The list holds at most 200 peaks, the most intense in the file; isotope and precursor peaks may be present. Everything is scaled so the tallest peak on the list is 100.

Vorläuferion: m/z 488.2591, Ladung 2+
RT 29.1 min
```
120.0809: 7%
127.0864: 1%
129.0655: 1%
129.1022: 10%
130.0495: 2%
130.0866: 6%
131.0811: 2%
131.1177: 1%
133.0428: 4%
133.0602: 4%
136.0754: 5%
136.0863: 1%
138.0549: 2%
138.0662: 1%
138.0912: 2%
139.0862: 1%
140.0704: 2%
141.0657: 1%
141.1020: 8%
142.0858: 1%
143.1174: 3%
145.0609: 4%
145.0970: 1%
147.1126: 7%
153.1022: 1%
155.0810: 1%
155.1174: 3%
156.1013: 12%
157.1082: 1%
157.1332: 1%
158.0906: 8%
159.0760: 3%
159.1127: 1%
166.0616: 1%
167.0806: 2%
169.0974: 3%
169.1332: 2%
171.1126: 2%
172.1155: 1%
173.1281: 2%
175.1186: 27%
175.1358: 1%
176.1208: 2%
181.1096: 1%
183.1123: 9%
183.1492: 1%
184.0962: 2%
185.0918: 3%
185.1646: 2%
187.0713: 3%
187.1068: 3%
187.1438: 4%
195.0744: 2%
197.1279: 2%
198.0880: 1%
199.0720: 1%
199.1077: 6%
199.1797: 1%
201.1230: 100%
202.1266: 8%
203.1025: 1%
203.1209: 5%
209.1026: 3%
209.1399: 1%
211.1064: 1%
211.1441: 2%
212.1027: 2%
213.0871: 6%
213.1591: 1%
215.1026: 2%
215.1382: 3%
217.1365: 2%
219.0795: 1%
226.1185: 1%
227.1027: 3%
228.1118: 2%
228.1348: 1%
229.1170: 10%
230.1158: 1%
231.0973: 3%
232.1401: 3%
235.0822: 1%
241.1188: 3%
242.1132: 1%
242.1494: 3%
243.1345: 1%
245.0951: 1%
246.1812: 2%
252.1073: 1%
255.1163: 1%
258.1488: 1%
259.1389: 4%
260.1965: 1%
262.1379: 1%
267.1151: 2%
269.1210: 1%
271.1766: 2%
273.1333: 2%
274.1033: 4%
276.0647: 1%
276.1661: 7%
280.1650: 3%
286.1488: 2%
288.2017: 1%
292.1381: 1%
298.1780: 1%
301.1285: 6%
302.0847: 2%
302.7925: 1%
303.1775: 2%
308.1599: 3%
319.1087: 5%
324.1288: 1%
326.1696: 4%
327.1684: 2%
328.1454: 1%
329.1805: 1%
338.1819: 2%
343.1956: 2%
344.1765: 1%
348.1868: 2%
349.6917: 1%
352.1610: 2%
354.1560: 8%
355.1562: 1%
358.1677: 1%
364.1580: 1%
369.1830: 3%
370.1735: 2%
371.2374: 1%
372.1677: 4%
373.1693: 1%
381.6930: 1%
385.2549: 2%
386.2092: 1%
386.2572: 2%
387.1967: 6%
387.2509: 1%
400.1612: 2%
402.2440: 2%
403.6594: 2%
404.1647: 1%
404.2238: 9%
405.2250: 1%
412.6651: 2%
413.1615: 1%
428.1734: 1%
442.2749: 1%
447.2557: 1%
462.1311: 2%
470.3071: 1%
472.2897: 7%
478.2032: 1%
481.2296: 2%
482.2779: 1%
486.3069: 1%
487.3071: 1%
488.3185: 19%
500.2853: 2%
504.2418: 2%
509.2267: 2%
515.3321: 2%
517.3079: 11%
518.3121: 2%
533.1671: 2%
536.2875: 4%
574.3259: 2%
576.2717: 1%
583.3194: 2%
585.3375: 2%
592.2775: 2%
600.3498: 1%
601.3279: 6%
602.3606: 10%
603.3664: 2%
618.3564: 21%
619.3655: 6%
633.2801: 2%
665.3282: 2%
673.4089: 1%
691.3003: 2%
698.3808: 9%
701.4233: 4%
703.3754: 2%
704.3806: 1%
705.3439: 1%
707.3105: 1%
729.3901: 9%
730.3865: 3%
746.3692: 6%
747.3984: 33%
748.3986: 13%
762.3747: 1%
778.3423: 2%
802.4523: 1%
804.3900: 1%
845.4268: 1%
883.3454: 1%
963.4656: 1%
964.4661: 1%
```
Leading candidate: DIETLQTR 99%
Mods: none
Theoretical neutral mass: 974.5033 Da
Explained intensity: 44%
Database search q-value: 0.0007
From protein: Phage protein (PMI0522, B4EV55)
Species: Proteus mirabilis
Measured neutral mass: 974.504 Da
Order not fixed by the main ion series: D1-I2
Interpreted peaks:
y1-H2O	157.11
y1-NH3	158.09
y1	175.12
y1 M+1	176.12
internal TL-CO	187.14
internal TL-H2O	197.13
a2	201.12
a2 M+1	202.13
internal ET-CO	203.10
b2-H2O	211.11
internal ET-H2O	213.09
internal TL	215.14
b2	229.12
internal ET	231.10
internal LQ	242.15
internal IE	243.13
y2-NH3	259.14
y2	276.17
internal TLQ	343.20
y3-NH3	387.20
y3	404.22
y3 M+1	405.23
y4-NH3	500.29
y4	517.31
y4 M+1	518.31
y5-H2O	600.35
y5-NH3	601.33
y5	618.36
y5 M+1	619.37
y6-H2O	729.39
y6	747.40
y6 M+1	748.40

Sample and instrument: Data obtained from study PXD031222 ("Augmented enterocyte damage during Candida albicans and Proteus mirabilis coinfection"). Species listed for the study: Candida albicans and Proteus mirabilis HI4320. Experimental condition: strain: HI4320; medium: KBM cell culture medium; treatment: none (unconditioned medium); time: 5 h. Proteolysis was carried out with trypsin. The instrument in this experiment was Q Exactive HF.